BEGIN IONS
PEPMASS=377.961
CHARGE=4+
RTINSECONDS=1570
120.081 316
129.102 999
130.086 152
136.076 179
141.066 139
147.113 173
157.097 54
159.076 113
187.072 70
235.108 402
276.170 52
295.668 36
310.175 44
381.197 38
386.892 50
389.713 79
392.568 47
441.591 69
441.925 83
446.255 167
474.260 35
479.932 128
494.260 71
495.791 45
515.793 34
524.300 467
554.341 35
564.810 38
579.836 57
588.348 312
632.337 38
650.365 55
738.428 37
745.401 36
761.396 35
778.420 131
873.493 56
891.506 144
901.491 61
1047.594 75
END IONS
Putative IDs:
1. ADFKGVLQRPSYK | confident
Chemical formula: C69H109N19O19 | Monoisotopic mass: 1507.8147 Da | Bonds covered: 11 of 12 | From protein: Segment polarity protein dishevelled homolog DVL-3 (DVL3, Q92997) | Position in protein: 31-43 | Taxon: Homo sapiens | Observed mass: 1507.815 Da
Peak annotations: 147.113 is y(1), 310.175 is y(2), 494.260 is y(4), 650.365 is y(5), 778.420 is y(6), 389.713 is y(6)++, 891.506 is y(7), 446.255 is y(7)++, 495.791 is y(8)++, 1047.594 is y(9), 524.300 is y(9)++, 588.348 is y(10)++, 392.568 is y(10)+++, 441.591 is y(11)+++, 479.932 is y(12)+++, 187.072 is b(2), 129.102 is y(1)-H2O, 130.086 is y(1)-NH3, 761.396 is y(6)-NH3, 381.197 is y(6)-NH3++, 873.493 is y(7)-H2O, 515.793 is y(9)-NH3++, 579.836 is y(10)-NH3++, 159.076 is a(2), 157.097 is internal GV, 276.170 is internal FK, 120.081 is imm(F), 136.076 is imm(Y), 441.925 is y(11)+++ M+1

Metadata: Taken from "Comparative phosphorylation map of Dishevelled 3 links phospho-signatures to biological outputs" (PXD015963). The sample was prepared from Homo sapiens. Experimental condition: strain: HEK293T; material: cells, anti-FLAG immunoprecipitate (DVL3 gel band); genotype: FLAG-DVL3 overexpression; treatment: TTBK2 co-expression; extract: unenriched digest. The proteins were cleaved with trypsin. Spectra were acquired by HCD fragmentation; the instrument was LTQ Orbitrap Elite.